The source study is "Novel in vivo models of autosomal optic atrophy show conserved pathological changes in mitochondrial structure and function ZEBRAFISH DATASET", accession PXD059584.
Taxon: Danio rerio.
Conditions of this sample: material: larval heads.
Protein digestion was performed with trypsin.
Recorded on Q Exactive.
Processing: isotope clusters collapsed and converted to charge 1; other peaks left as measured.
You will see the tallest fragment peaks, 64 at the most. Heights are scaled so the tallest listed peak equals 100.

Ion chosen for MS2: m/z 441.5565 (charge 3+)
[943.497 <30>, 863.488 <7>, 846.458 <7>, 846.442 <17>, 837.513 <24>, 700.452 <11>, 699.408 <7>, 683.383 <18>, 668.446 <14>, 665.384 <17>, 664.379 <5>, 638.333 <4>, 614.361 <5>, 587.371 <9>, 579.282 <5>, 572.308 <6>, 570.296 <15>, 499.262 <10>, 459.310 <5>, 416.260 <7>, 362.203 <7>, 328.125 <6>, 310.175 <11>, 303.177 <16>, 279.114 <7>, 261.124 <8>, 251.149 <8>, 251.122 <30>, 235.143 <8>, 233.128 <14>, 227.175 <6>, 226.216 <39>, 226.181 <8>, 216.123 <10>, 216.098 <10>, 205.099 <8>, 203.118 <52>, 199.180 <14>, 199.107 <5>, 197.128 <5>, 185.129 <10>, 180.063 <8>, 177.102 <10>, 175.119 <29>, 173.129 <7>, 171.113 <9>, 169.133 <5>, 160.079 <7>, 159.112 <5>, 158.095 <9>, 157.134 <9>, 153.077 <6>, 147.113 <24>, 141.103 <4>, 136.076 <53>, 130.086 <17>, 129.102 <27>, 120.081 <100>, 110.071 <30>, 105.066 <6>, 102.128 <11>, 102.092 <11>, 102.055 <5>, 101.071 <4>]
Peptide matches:
1. FMTPYLAHSQK: confident
Calculated mass: 1321.6489 Da; Precursor error: -0.9 ppm; Intensity explained: 50%; Bonds covered: 8 of 10; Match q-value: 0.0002; Protein match: Nebulin isoform X1 (neb, A0AC58GGB3); Species: Danio rerio
Explained peaks: 101.071 -> imm. Q; 110.071 -> imm. H; 120.081 -> imm. F; 129.102 -> y1-H2O; 130.086 -> y1-NH3; 136.076 -> imm. Y; 147.113 -> y1; 157.134 -> LA-CO internal; 171.113 -> TP-CO internal; 185.129 -> LA internal; 199.107 -> TP internal; 216.098 -> SQ internal; 233.128 -> PY-CO internal; 251.122 -> a2; 261.124 -> PY internal; 279.114 -> b2; 362.203 -> y3; 499.262 -> y4; 570.296 -> y5; 683.383 -> y6; 846.442 -> y7; 943.497 -> y8